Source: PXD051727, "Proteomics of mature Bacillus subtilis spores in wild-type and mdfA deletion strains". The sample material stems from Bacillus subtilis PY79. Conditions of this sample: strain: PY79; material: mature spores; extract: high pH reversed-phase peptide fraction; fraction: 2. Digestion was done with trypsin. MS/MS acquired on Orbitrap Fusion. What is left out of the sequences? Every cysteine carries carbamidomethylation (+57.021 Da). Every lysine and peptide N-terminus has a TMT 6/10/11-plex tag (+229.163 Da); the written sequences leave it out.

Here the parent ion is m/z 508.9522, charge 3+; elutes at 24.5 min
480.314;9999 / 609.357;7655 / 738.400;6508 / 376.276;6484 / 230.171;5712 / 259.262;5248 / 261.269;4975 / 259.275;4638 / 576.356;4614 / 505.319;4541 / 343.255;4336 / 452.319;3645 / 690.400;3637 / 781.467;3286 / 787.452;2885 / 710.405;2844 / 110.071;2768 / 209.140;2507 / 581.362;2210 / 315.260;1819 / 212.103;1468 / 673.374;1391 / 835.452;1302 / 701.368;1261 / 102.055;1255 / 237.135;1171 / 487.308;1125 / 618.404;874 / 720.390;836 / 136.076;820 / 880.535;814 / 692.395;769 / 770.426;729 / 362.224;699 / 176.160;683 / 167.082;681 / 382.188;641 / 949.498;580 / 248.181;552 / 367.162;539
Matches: {"IHEEPNAEK": 0.99}
Modified residues: only the fixed ones
Molecular formula: C61[13C]8H111N15[15N]2O21
Precursor mass error: -0.1 ppm
Matched intensity: 72%
Backbone bonds with an ion: 8 of 8
Protein match: Ribonuclease R (rnr, O32231)
Neutral mass: 1523.835 Da
Assignments: y1 at 376.276, y2 at 505.319, y3 at 576.356, y4 at 690.400, y5 at 787.452, b1 at 343.255, b2 at 480.314, b3 at 609.357, b4 at 738.400, b5 at 835.452, b6 at 949.498, y2-H2O at 487.308, y4-NH3 at 673.374, y5-NH3 at 770.426, b4-H2O at 720.390, a1 at 315.260, a2 at 452.319, a3 at 581.362, a4 at 710.405, int. PN at 212.103, immonium E at 102.055, immonium H at 110.071, cleaved tag at 230.171